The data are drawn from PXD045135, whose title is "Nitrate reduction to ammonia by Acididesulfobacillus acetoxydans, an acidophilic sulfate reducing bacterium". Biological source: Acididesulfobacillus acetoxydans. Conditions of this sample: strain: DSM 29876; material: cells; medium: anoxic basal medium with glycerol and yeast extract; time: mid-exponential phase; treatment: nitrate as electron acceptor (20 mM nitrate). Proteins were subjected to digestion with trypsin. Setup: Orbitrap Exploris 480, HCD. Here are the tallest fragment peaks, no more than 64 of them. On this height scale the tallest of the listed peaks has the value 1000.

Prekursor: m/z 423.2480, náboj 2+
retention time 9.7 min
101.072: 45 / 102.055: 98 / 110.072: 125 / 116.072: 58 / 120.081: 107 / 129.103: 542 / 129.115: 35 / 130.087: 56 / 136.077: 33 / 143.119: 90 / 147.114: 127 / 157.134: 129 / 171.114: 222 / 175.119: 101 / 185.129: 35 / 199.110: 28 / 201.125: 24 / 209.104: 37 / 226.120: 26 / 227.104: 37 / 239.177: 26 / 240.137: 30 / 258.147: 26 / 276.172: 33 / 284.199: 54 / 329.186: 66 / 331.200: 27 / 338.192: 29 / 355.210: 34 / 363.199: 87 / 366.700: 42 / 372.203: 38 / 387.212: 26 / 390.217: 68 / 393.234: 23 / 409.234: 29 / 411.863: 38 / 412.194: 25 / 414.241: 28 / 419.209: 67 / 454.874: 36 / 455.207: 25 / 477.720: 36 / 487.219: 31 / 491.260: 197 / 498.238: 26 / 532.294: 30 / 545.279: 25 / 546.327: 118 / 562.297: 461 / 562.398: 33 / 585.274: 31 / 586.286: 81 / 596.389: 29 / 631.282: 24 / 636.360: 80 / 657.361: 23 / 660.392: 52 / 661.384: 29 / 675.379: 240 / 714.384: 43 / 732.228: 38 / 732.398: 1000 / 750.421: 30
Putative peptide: LGLAQSTR
Estimated confidence: very high
Modifications: none | Molecular formula: C35H64N12O12 | Precursor mass error: +5.6 ppm | Intensity explained: 54% | Bonds covered: 7 of 7 | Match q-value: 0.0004 | From protein: Endonuclease III (nth, A0A8S0W2W1) | Protein positions: 151-158 | Organism: Acididesulfobacillus acetoxydans | Residues whose order the peaks leave open: none
Ion assignments: 175.12: y1+, 276.17: y2+, 363.20: y3+, 491.26: y4+, 562.30: y5+, 675.38: y6+, 338.19: y6++, 732.40: y7+, 366.70: y7++, 171.11: b2+, 284.20: b3+, 657.36: y6-H2O+, 329.19: y6-H2O++, 714.38: y7-H2O+, 143.12: a2+, 414.24: parent-H2O++, 157.13: internal-LA-CO, 185.13: internal-LA, 101.07: Q immonium, 129.12: R immonium